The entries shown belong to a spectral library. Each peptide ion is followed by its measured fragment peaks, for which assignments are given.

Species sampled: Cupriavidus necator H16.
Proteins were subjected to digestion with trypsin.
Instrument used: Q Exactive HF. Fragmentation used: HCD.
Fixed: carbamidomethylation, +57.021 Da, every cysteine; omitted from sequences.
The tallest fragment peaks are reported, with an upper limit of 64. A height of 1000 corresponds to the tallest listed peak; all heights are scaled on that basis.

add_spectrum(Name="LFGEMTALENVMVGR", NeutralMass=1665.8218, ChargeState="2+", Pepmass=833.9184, data=[(1089.572,1000,"y_10+"),(988.525,787,"y_9+"),(917.488,740,"y_8+"),(233.165,729,"a_2+"),(213.160,654),(1406.677,650,"y_13+"),(120.081,639,"imm(F)"),(804.403,587,"y_7+"),(1220.612,587,"y_11+"),(943.558,458),(1227.708,439),(326.244,384),(261.160,375,"b_2+"),(232.140,334,"y_2+"),(675.361,313,"y_6+"),(872.520,305),(1099.648,292),(462.249,252,"y_4+"),(318.181,237,"b_3+"),(334.140,227,"internal FGE"),(185.165,193),(447.224,192,"b_4+"),(175.119,179,"y_1+"),(197.129,179),(242.150,174),(331.209,168,"y_3+"),(129.102,156),(454.302,147),(390.234,147),(136.076,143),(199.181,143),(227.176,137),(1170.686,133),(171.113,127),(419.229,127,"a_4+"),(272.124,127),(1340.791,123),(159.092,121),(928.458,118),(318.112,115,"internal GEM"),(341.218,102),(1349.652,101,"y_12+"),(147.113,101),(502.266,98),(1042.629,94),(187.071,93,"internal GE"),(281.223,88),(561.318,88,"y_5+"),(398.239,85),(574.356,83),(465.179,83,"internal FGEM"),(1027.524,82),(205.097,81,"internal FG"),(244.092,79,"internal EN"),(299.172,79),(1312.653,78),(511.322,76),(186.087,75),(270.181,75),(218.150,75),(383.264,70),(624.404,69),(228.134,67),(200.140,65)])
Certainty: 99%

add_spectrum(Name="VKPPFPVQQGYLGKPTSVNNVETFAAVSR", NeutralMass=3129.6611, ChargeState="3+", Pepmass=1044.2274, data=[(968.507,1000,"y_27+++"),(1591.807,276,"y_15+"),(1452.256,170,"y_27++"),(1207.606,134,"y_11+"),(880.452,127,"y_8+"),(796.406,116,"y_15++"),(1281.670,103,"y_24++"),(1312.705,102),(1127.588,99),(962.835,87),(1403.729,77,"y_26++"),(254.150,65),(1184.609,58),(979.520,54,"y_9+"),(342.181,54,"internal PPF"),(1093.562,52,"y_10+"),(751.409,51,"y_7+"),(1355.724,50),(1014.503,48),(1393.709,47,"y_13+"),(1306.674,45,"y_12+"),(962.504,43),(1539.870,41,"b_14+"),(228.170,40,"b_2+"),(1354.755,33,"b_12+"),(1011.202,28,"y_28+++"),(262.151,27,"y_2+"),(888.964,25,"y_17++"),(503.294,24,"y_5+"),(1356.202,24),(1494.761,22,"y_14+"),(1411.774,22,"b_13+"),(498.270,22),(1201.638,21),(815.426,20),(1355.207,19,"y_25++"),(650.363,19,"y_6+"),(552.318,19,"b_5-NH3+"),(954.168,19),(432.256,19,"y_4+"),(1443.750,19,"y_27-NH3++"),(538.302,18,"internal PPFPV"),(1776.935,18,"y_17+"),(1241.667,18,"b_11+"),(770.938,17,"b_14++ M+1"),(1038.558,17,"precursor-NH3+++"),(308.197,17,"b_3-NH3+"),(936.150,17,"y_26+++"),(971.527,16),(569.347,16,"b_5+"),(1077.068,15),(770.439,15,"b_14++"),(1055.554,15,"y_20++"),(860.458,15,"y_16++"),(851.441,15),(299.207,14,"internal LGK"),(705.381,14),(903.803,14),(666.357,14,"internal PPFPVQ"),(361.218,14,"y_3+"),(794.418,14),(1574.791,14,"y_15-NH3+"),(786.413,13),(945.501,12,"y_18++")])
Certainty: 99%